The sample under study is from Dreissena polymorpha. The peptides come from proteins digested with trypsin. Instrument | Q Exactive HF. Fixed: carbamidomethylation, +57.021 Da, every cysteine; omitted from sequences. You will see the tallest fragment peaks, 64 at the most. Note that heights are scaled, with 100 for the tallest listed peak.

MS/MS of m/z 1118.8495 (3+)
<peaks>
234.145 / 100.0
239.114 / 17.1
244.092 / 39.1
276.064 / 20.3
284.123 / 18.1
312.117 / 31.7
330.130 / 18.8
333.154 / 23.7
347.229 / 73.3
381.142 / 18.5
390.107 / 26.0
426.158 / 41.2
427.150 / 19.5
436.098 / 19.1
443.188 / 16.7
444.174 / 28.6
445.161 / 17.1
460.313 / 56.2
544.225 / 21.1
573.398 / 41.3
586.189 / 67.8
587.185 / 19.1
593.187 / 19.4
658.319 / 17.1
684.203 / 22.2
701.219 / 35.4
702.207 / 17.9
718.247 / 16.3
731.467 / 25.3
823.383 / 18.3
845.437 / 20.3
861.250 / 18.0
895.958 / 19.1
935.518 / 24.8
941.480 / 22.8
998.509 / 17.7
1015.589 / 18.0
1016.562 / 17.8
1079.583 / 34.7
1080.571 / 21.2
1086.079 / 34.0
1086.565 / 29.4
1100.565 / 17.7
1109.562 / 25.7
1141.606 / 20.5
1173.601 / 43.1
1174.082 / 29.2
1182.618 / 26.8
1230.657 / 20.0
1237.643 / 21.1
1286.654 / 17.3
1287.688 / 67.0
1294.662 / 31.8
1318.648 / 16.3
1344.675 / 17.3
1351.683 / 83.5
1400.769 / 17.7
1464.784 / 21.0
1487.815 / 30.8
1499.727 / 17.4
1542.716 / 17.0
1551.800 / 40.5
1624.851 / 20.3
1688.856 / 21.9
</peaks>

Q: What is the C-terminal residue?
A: K, that is, lysine.

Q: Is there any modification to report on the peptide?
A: Yes, oxidation on M25.

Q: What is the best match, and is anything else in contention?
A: EAENCDCLQGFQLTHSLGGGTGSGM[Oxidation]GTLLISK 99%

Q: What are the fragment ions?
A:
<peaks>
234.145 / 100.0 y2
239.114 / 17.1 internal TH
244.092 / 39.1 internal EN
276.064 / 20.3 internal CD
284.123 / 18.1 unknown
312.117 / 31.7 b3-H2O
330.130 / 18.8 b3
333.154 / 23.7 internal QGF
347.229 / 73.3 y3
381.142 / 18.5 unknown
390.107 / 26.0 internal NCD
426.158 / 41.2 b4-H2O
427.150 / 19.5 b4-NH3
436.098 / 19.1 internal CDC
443.188 / 16.7 unknown
444.174 / 28.6 b4
445.161 / 17.1 unknown
460.313 / 56.2 y4
544.225 / 21.1 unknown
573.398 / 41.3 y5
586.189 / 67.8 b5-H2O
587.185 / 19.1 b5-NH3
593.187 / 19.4 unknown
658.319 / 17.1 unknown
684.203 / 22.2 unknown
701.219 / 35.4 b6-H2O
702.207 / 17.9 b6-NH3
718.247 / 16.3 unknown
731.467 / 25.3 y7
823.383 / 18.3 unknown
845.437 / 20.3 unknown
861.250 / 18.0 b7-H2O
895.958 / 19.1 unknown
935.518 / 24.8 y9
941.480 / 22.8 unknown
998.509 / 17.7 unknown
1015.589 / 18.0 unknown
1016.562 / 17.8 unknown
1079.583 / 34.7 y11
1080.571 / 21.2 y22-H2O^2
1086.079 / 34.0 unknown
1086.565 / 29.4 unknown
1100.565 / 17.7 unknown
1109.562 / 25.7 y23-NH3^2
1141.606 / 20.5 unknown
1173.601 / 43.1 y24-NH3^2
1174.082 / 29.2 unknown
1182.618 / 26.8 unknown
1230.657 / 20.0 unknown
1237.643 / 21.1 y13
1286.654 / 17.3 unknown
1287.688 / 67.0 y15-CH4SO
1294.662 / 31.8 y14
1318.648 / 16.3 y26^2
1344.675 / 17.3 unknown
1351.683 / 83.5 y15
1400.769 / 17.7 y16-CH4SO
1464.784 / 21.0 y16
1487.815 / 30.8 y17-CH4SO
1499.727 / 17.4 unknown
1542.716 / 17.0 unknown
1551.800 / 40.5 y17
1624.851 / 20.3 unknown
1688.856 / 21.9 y18
</peaks>

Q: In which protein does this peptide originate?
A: Tubulin beta chain (DPMN_082856, A0A9D3Y8V0), residues 123 to 154.

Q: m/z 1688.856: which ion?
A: What appears at m/z 1688.856 is y18, namely the last 18 residues (HSLGGGTGSGMGTLLISK), charge 1+.

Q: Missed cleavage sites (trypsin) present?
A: Missed cleavages: none.